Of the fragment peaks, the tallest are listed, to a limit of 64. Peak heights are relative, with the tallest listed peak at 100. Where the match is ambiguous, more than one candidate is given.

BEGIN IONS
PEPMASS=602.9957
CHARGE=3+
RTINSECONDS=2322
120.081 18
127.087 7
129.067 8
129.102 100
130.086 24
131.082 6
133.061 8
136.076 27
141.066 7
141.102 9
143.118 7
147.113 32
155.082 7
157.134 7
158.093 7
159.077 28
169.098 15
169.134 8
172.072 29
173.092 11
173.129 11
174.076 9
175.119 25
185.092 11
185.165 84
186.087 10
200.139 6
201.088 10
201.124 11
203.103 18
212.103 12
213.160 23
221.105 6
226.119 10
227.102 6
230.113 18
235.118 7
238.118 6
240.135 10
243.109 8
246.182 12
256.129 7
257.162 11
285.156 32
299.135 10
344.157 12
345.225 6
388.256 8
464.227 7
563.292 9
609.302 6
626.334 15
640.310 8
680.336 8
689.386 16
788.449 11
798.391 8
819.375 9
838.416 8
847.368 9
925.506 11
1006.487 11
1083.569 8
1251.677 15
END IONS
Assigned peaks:
129.102 y_1-H2O
130.086 y_1-NH3
147.113 y_1
185.165 a_2
212.103 internal-TGA-H2O
213.160 b_2
230.113 internal-TGA
238.118 internal-PAS-H2O
243.109 internal-GAN
246.182 y_2
256.129 internal-PAS
344.157 internal-TGAN
388.256 y_4
464.227 internal-PASAH
563.292 internal-PASAHV
626.334 y_13++
689.386 y_7
788.449 y_8
925.506 y_9
1083.569 y_11
1251.677 y_13
Peptide candidates:
  IVTGANPASAHVTAEAAVK (99%)
Modifications: none
Formula: C78H131N23O26
Theoretical neutral mass: 1805.9636 Da
Error: +0.9 ppm
Cleavages seen: 9 of 18
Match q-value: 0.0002
Neutral mass: 1805.965 Da
Order taken from the database: I1-V2, T3-N6, P7-A8, S9-A10, T13-E15

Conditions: Cleaved with trypsin. Analysis was carried out on Q Exactive HF.